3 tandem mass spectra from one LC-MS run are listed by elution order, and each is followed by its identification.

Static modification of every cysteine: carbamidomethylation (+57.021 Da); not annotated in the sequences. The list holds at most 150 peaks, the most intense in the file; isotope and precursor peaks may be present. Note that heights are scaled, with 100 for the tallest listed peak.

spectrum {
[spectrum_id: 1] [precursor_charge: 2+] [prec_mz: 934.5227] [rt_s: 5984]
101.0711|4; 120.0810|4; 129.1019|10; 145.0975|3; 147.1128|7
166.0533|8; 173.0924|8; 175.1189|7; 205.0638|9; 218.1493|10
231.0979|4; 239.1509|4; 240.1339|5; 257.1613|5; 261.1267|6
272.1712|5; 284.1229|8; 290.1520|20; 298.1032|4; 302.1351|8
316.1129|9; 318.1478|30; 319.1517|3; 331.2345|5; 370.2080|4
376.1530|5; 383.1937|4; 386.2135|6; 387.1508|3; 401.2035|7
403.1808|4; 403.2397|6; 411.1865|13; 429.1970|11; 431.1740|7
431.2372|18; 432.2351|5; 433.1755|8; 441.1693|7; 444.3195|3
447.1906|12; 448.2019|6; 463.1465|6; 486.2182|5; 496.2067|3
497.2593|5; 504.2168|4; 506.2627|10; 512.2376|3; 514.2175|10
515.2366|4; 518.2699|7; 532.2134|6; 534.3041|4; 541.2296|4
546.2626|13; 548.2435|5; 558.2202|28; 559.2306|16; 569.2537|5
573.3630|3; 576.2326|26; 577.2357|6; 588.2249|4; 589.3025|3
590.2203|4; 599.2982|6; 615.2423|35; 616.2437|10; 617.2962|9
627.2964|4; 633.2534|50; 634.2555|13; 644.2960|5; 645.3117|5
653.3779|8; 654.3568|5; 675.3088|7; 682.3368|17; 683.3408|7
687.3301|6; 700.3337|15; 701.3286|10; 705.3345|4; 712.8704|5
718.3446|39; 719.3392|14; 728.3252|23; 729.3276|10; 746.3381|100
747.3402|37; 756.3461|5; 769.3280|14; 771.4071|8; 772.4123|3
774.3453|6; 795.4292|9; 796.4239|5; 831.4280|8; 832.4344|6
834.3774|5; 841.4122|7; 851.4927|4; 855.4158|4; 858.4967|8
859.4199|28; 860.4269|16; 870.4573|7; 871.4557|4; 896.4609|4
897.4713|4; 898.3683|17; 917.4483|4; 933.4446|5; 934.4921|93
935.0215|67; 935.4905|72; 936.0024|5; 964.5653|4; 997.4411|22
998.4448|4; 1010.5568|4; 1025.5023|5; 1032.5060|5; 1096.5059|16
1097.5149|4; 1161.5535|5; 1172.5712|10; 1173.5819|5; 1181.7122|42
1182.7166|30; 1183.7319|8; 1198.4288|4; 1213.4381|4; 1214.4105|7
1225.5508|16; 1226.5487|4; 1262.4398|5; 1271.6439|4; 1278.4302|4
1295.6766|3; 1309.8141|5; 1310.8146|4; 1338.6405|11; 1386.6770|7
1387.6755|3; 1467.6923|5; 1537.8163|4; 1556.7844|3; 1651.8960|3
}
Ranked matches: {"ATEEQKPLLGLDELIAK": "90%"}
Intensity explained: 14%
Bond coverage: 12 of 16
Ion assignments: y1 at 147.1128, y2 at 218.1493, y3 at 331.2345, y4 at 444.3195, y5 at 573.3630, y8 at 858.4967, y11 at 1181.7122, y12 at 1309.8141, b2 at 173.0924, b3 at 302.1351, b4 at 431.1740, b5 at 559.2306, b6 at 687.3301, b8 at 897.4713, b9 at 1010.5568, b12 at 1295.6766, b13²⁺ at 712.8704, b14 at 1537.8163, y1-H2O at 129.1019, b3-H2O at 284.1229, b5-H2O at 541.2296, b9-NH3²⁺ at 497.2593, a2 at 145.0975, a4 at 403.1808, Imm-Q at 101.0711, y11 M+1 at 1182.7166, y12 M+1 at 1310.8146
Further peaks fit a co-eluting peptide: IAGAGLDVFENEPAVNPR [z=2] - y1 at 175.1189, y2 at 272.1712, b5 at 370.2080, y3 at 386.2135, y6 at 653.3779, y8 at 896.4609, y9 at 1025.5023, y10 at 1172.5712, y11 at 1271.6439

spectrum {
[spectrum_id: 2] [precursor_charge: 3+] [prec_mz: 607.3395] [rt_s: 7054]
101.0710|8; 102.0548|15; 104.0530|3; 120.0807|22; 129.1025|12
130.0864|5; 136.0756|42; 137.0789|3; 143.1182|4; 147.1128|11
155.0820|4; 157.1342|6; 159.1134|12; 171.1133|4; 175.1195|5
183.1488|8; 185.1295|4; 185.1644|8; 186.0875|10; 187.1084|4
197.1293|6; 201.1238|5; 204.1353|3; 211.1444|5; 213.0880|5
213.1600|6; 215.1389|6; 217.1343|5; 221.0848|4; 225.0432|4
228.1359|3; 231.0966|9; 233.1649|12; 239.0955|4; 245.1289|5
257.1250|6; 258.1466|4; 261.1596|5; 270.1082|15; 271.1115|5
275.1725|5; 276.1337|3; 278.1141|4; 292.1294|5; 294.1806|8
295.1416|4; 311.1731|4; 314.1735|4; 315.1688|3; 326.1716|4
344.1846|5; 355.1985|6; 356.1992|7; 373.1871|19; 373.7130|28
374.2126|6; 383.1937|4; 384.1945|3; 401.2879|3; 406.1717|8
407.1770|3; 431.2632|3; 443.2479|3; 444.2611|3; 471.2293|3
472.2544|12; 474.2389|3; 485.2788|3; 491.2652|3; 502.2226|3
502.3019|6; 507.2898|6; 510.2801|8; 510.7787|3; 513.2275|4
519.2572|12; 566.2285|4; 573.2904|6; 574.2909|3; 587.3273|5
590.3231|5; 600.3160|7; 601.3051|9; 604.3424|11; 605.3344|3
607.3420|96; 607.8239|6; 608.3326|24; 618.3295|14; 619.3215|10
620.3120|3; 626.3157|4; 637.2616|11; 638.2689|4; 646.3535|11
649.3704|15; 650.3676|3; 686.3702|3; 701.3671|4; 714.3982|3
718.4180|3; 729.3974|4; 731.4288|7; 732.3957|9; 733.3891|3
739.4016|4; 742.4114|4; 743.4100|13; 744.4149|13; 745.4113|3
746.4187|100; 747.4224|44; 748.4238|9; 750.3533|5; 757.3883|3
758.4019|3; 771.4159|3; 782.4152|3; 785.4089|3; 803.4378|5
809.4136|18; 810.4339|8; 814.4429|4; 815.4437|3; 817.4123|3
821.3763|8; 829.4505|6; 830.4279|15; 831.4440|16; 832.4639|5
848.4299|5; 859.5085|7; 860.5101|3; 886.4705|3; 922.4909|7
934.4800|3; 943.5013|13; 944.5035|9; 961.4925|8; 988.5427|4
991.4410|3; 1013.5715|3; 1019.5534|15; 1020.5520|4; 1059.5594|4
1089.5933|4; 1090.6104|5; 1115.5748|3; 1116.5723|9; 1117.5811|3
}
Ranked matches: {"GGYQIVITEIPFQVQK": "99%"}
Intensity explained: 49%
Bond coverage: 12 of 15
Ion assignments: y1 at 147.1128, y2 at 275.1725, y4 at 502.3019, y5 at 649.3704, y6 at 746.4187, y6²⁺ at 373.7130, y7 at 859.5085, y8 at 988.5427, y9 at 1089.5933, b3 at 278.1141, b4 at 406.1717, b5 at 519.2572, b6 at 618.3295, b8 at 832.4639, b9 at 961.4925, y1-H2O at 129.1025, y1-NH3 at 130.0864, y2-NH3 at 258.1466, y4-NH3 at 485.2788, y6-NH3 at 729.3974, b5-NH3 at 502.2226, b6-H2O at 600.3160, b6-NH3 at 601.3051, b8-H2O at 814.4429, b9-H2O at 943.5013, a5 at 491.2652, precursor³⁺ at 607.3420, int. ITE-H2O at 326.1716, int. ITE at 344.1846, int. PFQ at 373.1871, int. VITE at 443.2479, int. PFQV at 472.2544, Imm-Q at 101.0710, Imm-E at 102.0548, Imm-F at 120.0807, Imm-Y at 136.0756, Imm-Y M+1 at 137.0789, y6²⁺ M+1 at 374.2126, b4 M+1 at 407.1770, y6 M+1 at 747.4224, y6 M+2 at 748.4238, b8-H2O M+1 at 815.4437, y7 M+1 at 860.5101, b9-H2O M+1 at 944.5035
Further peaks fit a co-eluting peptide: FGAETLIAPLYGNLSQK [z=3] - b3 at 276.1337, y6 at 646.3535, b7 at 732.3957, y7 at 809.4136, b10 at 1013.5715, y9 at 1019.5534

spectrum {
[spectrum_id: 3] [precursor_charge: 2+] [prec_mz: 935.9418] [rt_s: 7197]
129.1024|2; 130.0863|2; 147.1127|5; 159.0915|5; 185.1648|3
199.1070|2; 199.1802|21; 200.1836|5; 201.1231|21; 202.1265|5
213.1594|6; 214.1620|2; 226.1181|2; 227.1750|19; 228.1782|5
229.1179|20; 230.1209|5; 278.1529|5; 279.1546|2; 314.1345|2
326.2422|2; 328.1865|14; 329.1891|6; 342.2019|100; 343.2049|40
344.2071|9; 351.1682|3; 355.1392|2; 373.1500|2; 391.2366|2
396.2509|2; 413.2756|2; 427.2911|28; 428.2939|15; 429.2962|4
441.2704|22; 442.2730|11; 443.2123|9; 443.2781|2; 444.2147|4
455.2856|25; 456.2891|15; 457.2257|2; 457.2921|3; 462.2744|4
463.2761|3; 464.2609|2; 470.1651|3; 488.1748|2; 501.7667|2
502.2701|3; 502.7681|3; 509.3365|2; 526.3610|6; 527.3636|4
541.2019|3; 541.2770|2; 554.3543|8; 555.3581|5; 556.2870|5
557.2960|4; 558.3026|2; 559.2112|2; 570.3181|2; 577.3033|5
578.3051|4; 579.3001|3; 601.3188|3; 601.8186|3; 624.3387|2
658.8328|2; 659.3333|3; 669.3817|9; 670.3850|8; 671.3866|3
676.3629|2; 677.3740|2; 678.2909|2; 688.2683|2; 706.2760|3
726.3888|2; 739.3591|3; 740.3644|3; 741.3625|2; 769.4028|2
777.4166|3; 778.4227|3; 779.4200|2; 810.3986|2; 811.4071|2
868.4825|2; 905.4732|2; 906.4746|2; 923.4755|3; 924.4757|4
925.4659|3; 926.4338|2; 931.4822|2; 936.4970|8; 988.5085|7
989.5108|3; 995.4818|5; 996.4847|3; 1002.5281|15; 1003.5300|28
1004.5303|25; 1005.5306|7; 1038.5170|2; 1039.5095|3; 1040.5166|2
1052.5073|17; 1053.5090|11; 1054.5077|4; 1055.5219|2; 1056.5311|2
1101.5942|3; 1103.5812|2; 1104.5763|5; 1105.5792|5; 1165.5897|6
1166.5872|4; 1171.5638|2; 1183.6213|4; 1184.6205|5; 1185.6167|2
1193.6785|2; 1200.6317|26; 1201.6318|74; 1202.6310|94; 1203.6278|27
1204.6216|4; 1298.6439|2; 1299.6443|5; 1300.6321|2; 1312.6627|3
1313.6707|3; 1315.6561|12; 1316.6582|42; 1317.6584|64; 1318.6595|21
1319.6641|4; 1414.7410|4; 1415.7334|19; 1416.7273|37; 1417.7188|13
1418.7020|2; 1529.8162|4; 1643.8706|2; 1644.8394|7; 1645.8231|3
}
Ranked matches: {"EGWDAFIGPEGTFIGM(ox)K": "90%"}
Intensity explained: 9%
Bond coverage: 10 of 16
Ion assignments: y1 at 147.1127, y3 at 351.1682, y4 at 464.2609, y7 at 769.4028, y9 at 995.4818, y10 at 1052.5073, y11 at 1165.5897, y12 at 1312.6627, b3 at 373.1500, b4 at 488.1748, b5 at 559.2112, b6 at 706.2760, y1-H2O at 129.1024, y1-NH3 at 130.0863, y9-CH4SO at 931.4822, y10-CH4SO at 988.5085, y11-CH4SO at 1101.5942, b3-H2O at 355.1392, b4-H2O at 470.1651, b5-H2O at 541.2019, b6-H2O at 688.2683, a6 at 678.2909, Imm-W at 159.0915, y10-CH4SO M+1 at 989.5108, y9 M+1 at 996.4847, y10 M+1 at 1053.5090, y10 M+2 at 1054.5077, y11 M+1 at 1166.5872, y12 M+1 at 1313.6707
Further peaks fit a co-eluting peptide: LLDIVDPTPQTVDALMK [z=2] - b2 at 227.1750, y2 at 278.1529, b3 at 342.2019, y3 at 391.2366, b4 at 455.2856, y4 at 462.2744, b5 at 554.3543, y5 at 577.3033, b6 at 669.3817, y7 at 777.4166, y8 at 905.4732, y9 at 1002.5281, y10 at 1103.5812, y11 at 1200.6317, y12 at 1315.6561

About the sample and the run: Proteins were digested with trypsin. Which instrument and fragmentation? Orbitrap Exploris 480 and HCD.